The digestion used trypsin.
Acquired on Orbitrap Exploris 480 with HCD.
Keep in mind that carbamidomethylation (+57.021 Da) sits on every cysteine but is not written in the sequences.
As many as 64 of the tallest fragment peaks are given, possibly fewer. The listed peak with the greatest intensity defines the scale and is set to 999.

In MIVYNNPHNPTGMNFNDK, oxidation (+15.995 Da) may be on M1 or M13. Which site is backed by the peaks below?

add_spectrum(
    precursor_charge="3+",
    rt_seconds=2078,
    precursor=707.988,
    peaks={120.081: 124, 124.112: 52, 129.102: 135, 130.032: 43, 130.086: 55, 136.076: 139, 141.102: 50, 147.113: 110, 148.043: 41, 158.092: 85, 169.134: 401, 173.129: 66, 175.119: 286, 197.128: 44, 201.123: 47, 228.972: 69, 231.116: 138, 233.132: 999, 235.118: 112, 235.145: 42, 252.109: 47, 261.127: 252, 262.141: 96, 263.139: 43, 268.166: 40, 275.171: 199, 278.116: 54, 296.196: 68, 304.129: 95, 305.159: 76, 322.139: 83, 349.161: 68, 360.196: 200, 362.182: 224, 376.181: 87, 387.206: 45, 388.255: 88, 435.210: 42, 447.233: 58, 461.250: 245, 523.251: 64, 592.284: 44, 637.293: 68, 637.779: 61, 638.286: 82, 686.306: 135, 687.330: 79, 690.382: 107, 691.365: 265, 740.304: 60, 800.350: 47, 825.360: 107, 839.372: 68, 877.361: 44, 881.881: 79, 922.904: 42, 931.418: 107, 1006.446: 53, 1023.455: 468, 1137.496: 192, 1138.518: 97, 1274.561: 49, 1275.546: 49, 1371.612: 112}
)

Assigned site M1: M[Oxidation]IVYNNPHNPTGMNFNDK. What is seen for b_2 at 261.127, b_3 at 360.196 and y_9 at 1023.455 fits M1 and does not fit M13.

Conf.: confident
Identified fragments: 147.113: y_1, 262.141: y_2, 376.181: y_3, 825.360: y_7, 1023.455: y_9, 1137.496: y_10, 1274.561: y_11, 637.779: y_11^2, 1371.612: y_12, 686.306: y_12^2, 881.881: y_15^2, 931.418: y_16^2, 261.127: b_2, 360.196: b_3, 523.251: b_4, 637.293: b_5, 800.350: b_14^2, 129.102: y_1-H2O, 130.086: y_1-NH3, 922.904: y_16-NH3^2, 197.128: b_2-CH4SO, 296.196: b_3-CH4SO, 233.132: a_2, 235.118: int PH, 235.145: int VY-CO, 252.109: int HN, 263.139: int VY, 349.161: int NPH, 120.081: imm(F), 136.076: imm(Y)